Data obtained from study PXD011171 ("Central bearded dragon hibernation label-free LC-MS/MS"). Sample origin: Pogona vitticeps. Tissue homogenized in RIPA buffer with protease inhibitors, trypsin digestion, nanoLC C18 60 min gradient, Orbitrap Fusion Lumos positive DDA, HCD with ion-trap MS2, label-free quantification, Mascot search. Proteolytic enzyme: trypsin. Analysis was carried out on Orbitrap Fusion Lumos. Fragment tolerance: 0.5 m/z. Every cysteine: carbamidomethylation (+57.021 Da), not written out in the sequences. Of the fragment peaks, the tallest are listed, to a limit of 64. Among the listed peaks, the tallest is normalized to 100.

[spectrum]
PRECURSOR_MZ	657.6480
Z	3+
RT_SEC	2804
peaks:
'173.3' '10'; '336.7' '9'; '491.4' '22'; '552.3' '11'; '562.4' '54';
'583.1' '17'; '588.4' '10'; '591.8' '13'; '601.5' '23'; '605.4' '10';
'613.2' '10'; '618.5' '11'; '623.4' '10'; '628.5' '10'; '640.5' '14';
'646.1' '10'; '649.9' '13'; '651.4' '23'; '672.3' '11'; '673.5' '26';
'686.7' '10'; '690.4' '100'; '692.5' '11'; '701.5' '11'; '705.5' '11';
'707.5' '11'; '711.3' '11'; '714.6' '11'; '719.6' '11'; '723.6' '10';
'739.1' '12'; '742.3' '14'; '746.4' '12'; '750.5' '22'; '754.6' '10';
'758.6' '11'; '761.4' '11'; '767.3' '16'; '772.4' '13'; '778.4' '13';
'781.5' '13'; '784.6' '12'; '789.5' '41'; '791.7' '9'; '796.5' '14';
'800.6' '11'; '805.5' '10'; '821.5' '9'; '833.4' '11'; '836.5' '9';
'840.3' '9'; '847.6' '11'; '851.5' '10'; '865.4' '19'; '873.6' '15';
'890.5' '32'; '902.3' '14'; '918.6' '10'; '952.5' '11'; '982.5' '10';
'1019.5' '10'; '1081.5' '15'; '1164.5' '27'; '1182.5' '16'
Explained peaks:
- 491.4: y4
- 562.4: y5
- 690.4: y6
- 789.5: y7
- 890.5: y8
- 1019.5: y9
- 552.3: b4
- 651.4: b5
- 750.5: b6
- 865.4: b7
- 952.5: b8
- 1081.5: b9
- 1182.5: b10
- 591.8: b10^2
- 705.5: b12^2
Match: MEKYVVDSETVQANMAR
Certainty: confident, 99%
Alternatives: none in contention
Modifications: none
Formula: C82H135N23O29S2
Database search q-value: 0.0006
Organism: Pogona vitticeps
Measured neutral mass: 1969.922 Da